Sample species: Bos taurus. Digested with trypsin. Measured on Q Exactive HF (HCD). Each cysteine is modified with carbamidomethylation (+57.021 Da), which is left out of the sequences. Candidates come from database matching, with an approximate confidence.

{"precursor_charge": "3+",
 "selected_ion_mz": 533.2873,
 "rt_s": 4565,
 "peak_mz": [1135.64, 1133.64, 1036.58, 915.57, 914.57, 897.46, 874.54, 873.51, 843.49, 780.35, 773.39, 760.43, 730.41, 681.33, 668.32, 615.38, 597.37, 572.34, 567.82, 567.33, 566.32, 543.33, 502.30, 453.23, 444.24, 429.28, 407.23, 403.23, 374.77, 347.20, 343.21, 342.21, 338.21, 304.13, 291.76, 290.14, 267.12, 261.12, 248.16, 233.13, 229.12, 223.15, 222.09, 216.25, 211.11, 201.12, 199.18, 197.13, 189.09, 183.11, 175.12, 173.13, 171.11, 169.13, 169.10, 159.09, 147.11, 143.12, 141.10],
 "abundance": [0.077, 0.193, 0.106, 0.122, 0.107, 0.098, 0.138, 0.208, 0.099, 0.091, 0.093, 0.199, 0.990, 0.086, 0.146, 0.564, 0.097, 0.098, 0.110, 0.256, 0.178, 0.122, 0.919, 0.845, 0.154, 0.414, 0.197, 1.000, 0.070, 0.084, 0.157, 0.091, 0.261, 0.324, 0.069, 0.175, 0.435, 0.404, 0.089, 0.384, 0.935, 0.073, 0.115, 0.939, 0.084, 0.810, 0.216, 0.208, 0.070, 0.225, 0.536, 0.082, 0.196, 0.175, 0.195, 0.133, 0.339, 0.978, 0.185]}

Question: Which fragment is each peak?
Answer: 143.12 a2 | 147.11 y1 | 171.11 b2 | 248.16 y2 | 567.33 y9^2 | 597.37 y5 | 760.43 y6 | 873.51 y7 | 1036.58 y8 | 1133.64 y9

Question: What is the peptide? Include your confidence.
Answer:
* GLMYPYIYHVLTK (0.99)

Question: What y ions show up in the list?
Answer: y1, y2, y5, y6, y7, y8 and y9.

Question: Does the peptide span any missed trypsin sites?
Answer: None present.

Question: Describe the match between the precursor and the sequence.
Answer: By calculation the m/z is 533.2864, which means an error of +1.7 ppm.